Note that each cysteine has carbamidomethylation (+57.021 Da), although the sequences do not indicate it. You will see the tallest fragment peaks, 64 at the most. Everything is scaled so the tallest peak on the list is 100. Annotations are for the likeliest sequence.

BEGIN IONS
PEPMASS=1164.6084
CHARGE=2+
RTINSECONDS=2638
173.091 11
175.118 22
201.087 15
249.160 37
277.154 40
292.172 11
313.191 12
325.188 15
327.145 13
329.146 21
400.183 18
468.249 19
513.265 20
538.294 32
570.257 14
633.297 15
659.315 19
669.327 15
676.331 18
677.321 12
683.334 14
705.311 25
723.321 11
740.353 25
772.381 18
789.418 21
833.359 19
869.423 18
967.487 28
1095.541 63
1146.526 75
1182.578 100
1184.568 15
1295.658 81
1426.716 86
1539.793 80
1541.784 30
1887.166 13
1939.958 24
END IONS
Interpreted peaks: 175.118 y1 +R | 538.294 y4 +SYL | 740.353 y6 +SD | 967.487 y8 +NL | 1095.541 y10 +GA | 1182.578 y11 +S | 1295.658 y12 +L | 1426.716 y13 +M | 1539.793 y14 +L | 277.154 b2 +IY | 676.331 b6 | 789.418 b7 +I | 723.321 y6-NH3 | 659.315 b6-NH3 | 772.381 b7-NH3 | 249.160 a2 | 400.183 internal-IGDN
Peptide matches:
1. IYIGDNILMLSGANLSDSYLR (prob. 0.99)
Modifications: none
Elemental formula: C103H166N26O33S
Monoisotopic mass: 2327.1831 Da
Precursor error: +8.2 ppm
Intensity explained: 62%
Residues whose order the peaks leave open: I1-Y2, I3-N6, G12-A13, N14-L15, S16-D17, S18-L20

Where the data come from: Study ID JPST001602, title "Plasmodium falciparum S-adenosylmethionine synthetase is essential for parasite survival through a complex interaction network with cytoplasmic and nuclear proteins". Conditions of this sample: organism: Plasmodium falciparum; strain: NF54; extract: streptavidin pull-down of biotinylated proteins; method: nanoLC-MS/MS Orbitrap Exploris 480 DDA positive mode. Enzyme used for proteolysis: trypsin. Fragmentation used: HCD.